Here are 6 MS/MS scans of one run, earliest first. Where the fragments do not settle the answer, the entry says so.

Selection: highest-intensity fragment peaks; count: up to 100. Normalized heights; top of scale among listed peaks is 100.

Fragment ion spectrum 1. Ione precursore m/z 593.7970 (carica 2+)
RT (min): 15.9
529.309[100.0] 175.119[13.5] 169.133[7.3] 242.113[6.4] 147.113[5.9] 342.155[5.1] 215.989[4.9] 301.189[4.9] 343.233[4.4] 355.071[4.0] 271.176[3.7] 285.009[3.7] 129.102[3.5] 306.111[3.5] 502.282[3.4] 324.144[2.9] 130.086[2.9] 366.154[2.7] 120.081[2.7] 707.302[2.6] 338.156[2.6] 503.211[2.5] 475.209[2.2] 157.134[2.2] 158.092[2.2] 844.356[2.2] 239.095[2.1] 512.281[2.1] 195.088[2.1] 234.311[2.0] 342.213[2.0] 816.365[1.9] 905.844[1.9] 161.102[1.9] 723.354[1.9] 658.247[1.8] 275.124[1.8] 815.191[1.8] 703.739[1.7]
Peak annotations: y1 at 147.113; y3 at 343.233; b3 at 342.155; b7 at 707.302; b8 at 844.356; y1-H2O at 129.102; y1-NH3 at 130.086; b3-H2O at 324.144; a8 at 816.365; immonium F at 120.081
Leading candidate: FGHHGGNHPVK
Certainty: 90%
Modifications: none | Measured neutral mass: 1185.579 Da

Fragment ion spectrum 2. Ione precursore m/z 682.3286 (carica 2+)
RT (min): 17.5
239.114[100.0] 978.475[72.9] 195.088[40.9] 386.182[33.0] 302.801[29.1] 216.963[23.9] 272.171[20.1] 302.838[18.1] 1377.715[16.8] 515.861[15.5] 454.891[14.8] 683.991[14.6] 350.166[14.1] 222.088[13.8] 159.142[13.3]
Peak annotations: y2 at 272.171; y8 at 978.475; b2 at 239.114; b3 at 386.182
Leading candidate: THFPQQESHPR
Certainty: 90%
Modifications: none | Measured neutral mass: 1362.643 Da

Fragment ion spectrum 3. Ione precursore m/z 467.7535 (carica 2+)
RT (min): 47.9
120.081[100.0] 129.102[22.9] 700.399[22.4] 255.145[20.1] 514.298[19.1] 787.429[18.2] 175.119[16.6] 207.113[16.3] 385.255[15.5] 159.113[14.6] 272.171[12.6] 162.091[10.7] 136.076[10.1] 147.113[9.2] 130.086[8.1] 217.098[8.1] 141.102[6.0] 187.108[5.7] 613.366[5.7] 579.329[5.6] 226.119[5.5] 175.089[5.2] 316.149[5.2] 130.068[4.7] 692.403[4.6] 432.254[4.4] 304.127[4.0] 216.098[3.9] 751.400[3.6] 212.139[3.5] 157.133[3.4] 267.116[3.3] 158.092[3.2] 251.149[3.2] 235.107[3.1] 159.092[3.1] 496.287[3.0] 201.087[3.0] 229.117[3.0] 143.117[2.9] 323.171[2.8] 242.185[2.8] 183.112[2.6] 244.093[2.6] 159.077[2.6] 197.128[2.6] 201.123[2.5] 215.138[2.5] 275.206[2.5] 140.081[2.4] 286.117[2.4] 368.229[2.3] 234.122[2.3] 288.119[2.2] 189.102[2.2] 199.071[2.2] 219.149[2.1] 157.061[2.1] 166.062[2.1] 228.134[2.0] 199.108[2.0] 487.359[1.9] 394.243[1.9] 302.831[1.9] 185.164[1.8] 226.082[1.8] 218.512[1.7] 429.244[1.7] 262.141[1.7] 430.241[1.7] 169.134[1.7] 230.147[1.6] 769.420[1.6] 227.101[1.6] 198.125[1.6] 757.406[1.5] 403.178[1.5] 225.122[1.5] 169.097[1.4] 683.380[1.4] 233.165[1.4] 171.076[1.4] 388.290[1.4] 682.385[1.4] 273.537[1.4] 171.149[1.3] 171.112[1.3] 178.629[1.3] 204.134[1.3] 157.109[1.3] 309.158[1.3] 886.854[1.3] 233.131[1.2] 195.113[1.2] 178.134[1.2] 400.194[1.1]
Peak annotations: y1 at 175.119; y2 at 272.171; y3 at 385.255; y4 at 514.298; y5 at 613.366; y6 at 700.399; y7 at 787.429; b2 at 235.107; y1-H2O at 157.109; y1-NH3 at 158.092; y2-NH3 at 255.145; y3-NH3 at 368.229; y4-H2O at 496.287; y6-H2O at 682.385; y7-H2O at 769.420; b2-H2O at 217.098; b3-H2O at 304.127; a2 at 207.113; int. SV-CO at 159.113; int. SV-H2O at 169.097; int. SV at 187.108; int. VE-CO at 201.123; int. VE at 229.117; int. SVE at 316.149; immonium F at 120.081
Leading candidate: FSSVELPR
Certainty: 99%
Modifications: none | Measured neutral mass: 933.492 Da

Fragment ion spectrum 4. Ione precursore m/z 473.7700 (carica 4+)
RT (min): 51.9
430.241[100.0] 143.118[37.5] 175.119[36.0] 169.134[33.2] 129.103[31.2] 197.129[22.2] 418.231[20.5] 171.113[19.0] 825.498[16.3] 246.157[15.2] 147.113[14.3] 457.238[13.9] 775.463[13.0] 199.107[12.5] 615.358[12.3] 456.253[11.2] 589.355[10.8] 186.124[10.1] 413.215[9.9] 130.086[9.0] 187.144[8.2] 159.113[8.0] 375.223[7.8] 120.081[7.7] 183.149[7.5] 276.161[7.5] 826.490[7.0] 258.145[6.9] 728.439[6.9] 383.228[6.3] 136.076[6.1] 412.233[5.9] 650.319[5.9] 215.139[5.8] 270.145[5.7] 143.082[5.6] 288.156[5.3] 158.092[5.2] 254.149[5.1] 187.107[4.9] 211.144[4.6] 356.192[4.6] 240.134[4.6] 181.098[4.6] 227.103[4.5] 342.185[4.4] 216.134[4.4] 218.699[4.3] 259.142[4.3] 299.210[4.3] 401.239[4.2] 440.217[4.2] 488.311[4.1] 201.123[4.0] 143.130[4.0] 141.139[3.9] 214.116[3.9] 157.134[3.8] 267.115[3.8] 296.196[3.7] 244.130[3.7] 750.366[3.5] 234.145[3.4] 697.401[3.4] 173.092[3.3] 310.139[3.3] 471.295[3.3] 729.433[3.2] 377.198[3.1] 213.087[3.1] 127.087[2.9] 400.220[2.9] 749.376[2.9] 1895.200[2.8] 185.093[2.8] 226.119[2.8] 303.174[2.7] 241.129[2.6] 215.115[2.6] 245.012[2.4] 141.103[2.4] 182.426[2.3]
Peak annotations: y1 at 147.113; y4 at 471.295; y6 at 615.358; y7 at 728.439; y8 at 825.498; b2 at 143.082; b3 at 244.130; y1-H2O at 129.103; y1-NH3 at 130.086; y2-NH3 at 201.123; b3-H2O at 226.119; a3 at 216.134
Leading candidate: AATPEGELGKLPLGSRPAK
Certainty: 90%
Modifications: none | Measured neutral mass: 1891.051 Da
Apparently also in the isolation window: GLSVTIVEK, 2+, precursor 473.28. Ions: b2 at 171.113; b3 at 258.145; y3 at 375.223; y4 at 488.311; y5 at 589.355

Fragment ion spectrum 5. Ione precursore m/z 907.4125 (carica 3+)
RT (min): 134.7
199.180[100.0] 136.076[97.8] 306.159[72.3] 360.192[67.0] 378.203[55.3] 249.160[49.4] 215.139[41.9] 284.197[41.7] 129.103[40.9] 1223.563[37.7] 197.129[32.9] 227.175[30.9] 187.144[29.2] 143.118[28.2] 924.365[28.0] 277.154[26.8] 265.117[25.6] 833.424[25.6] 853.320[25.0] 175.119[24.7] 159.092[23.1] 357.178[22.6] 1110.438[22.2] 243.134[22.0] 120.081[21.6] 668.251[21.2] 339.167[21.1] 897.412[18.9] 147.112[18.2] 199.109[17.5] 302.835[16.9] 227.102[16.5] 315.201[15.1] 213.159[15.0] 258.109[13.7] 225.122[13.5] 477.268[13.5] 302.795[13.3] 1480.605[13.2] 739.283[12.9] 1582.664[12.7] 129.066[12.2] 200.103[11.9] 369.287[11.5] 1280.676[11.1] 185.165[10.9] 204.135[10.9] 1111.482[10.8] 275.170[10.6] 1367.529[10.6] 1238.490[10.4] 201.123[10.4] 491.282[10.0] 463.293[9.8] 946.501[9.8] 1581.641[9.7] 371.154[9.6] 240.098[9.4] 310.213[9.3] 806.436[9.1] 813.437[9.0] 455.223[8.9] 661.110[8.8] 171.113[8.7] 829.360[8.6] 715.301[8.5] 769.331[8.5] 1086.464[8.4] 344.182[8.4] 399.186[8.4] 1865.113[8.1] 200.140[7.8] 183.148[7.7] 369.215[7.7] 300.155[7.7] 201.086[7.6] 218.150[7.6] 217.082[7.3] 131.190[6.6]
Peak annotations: y1 at 175.119; y2 at 306.159; y5 at 668.251; y6 at 739.283; y7 at 853.320; y8 at 924.365; y9 at 1110.438; y10 at 1238.490; y11 at 1367.529; y12 at 1480.605; b2 at 227.175; b3 at 284.197; b11-NH3 at 1223.563; a2 at 199.180; int. GIE at 300.155; int. TLE at 344.182; immonium W at 159.092
Leading candidate: LIGIEQTC(+57.02)SHTLEQWANAC(+57.02)SDMR
Certainty: 99%
Modifications: carbamidomethylation on C8 and carbamidomethylation on C19 | Measured neutral mass: 2719.216 Da

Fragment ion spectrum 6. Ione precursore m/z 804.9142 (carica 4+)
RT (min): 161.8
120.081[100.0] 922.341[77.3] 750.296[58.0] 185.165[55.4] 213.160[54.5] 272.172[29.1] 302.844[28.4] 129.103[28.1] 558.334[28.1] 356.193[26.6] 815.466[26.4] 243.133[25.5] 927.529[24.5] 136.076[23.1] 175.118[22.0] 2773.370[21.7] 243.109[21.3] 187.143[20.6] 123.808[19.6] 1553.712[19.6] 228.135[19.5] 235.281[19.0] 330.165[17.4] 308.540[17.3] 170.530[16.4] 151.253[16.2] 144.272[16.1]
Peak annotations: y1 at 175.118; y2 at 272.172; y6 at 750.296; y8 at 922.341; b2 at 228.135; b3 at 356.193; int. TLD at 330.165; immonium F at 120.081
Leading candidate: INQLVVKPTLQTTLDDAIFAIGDC(+57.02)ASC(+57.02)PR
Certainty: 60%
Measured neutral mass: 3215.628 Da

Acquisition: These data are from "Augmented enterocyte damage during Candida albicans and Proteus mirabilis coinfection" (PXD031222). Species in the dataset: Candida albicans and Proteus mirabilis HI4320. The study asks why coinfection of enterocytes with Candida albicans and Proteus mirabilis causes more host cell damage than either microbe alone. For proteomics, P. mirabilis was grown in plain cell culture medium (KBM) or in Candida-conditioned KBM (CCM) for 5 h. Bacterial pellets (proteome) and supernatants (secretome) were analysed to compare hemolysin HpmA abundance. Conditions of this sample: strain: HI4320; medium: KBM cell culture medium; treatment: none (unconditioned medium); time: 5 h. Proteolysis: trypsin. Instrument: Q Exactive HF.